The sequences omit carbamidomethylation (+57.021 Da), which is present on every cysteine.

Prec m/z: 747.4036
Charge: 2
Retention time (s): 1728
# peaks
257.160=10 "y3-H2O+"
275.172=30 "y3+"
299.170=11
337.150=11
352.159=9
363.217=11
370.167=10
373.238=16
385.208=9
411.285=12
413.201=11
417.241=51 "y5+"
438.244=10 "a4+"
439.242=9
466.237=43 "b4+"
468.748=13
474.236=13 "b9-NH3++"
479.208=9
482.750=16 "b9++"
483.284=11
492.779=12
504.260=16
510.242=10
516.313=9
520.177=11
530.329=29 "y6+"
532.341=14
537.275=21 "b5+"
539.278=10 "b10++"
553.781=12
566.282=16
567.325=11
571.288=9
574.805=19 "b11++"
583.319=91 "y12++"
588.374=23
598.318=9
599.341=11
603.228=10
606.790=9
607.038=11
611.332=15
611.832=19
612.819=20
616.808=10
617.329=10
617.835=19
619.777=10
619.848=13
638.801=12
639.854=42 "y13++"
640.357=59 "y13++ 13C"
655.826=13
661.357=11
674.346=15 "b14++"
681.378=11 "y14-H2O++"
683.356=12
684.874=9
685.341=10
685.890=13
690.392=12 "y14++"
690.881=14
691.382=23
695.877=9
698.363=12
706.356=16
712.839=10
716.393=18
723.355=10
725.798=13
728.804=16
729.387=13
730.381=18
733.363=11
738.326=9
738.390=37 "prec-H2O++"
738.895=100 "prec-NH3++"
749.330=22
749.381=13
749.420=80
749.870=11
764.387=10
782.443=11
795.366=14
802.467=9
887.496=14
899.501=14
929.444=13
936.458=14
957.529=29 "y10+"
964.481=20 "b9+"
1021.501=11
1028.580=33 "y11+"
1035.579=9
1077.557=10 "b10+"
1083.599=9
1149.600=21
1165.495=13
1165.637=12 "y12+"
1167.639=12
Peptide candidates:
1) NTLHAANELLAAAGK: confident
Mods: none
Molecular formula: C64H108N20O21
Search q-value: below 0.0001

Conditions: Material from Flavobacterium sp. F52 was analysed. Sample details: material: whole cells; medium: minimal A medium with glucose. Enzyme: trypsin. Mass spectrometer: Orbitrap Fusion.